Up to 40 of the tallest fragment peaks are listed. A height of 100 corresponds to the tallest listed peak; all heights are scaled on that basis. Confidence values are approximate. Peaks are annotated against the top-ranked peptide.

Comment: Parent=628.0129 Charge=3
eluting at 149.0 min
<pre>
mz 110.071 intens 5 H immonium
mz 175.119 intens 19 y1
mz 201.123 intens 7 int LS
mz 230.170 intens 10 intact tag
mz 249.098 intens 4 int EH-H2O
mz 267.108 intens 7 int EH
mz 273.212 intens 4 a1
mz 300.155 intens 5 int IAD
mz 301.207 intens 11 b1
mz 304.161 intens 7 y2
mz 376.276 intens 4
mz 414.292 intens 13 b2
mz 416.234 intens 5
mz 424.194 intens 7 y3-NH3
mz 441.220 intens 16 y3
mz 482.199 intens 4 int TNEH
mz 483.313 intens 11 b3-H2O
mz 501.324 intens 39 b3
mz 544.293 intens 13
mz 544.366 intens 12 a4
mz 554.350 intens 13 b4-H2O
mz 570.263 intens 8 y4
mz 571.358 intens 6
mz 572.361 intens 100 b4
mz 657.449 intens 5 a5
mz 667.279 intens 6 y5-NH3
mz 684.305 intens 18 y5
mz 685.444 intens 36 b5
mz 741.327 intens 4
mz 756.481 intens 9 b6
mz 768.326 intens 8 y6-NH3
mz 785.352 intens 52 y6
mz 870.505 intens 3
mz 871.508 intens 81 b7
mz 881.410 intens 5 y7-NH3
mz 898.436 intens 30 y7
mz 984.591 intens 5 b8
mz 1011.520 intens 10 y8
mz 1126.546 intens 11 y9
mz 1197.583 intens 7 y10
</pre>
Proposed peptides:
#1 (tmt)-ALSAIADLLTNEHER (confidence 0.99)
Mods: a TMT 6/10/11-plex tag on the N-terminus
Formula: C78[13C]4H137N22[15N]O27
Monoisotopic mass: 1881.0159 Da
Precursor error: +0.5 ppm
Share of listed intensity explained: 94%
Bond coverage: 14 of 14
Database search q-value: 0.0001
Precursor neutral mass: 1881.017 Da
Stretches of unproven order: none

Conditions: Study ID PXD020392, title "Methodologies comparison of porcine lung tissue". Taxonomy: Sus scrofa domesticus. Conditions of this sample: material: lung tissue; tmt mix: control and hydrogen sulfide inhalation lung samples; fraction: fraction 4. enzyme=trypsin. Fragment spectra were generated by HCD and measured on Orbitrap Fusion Lumos.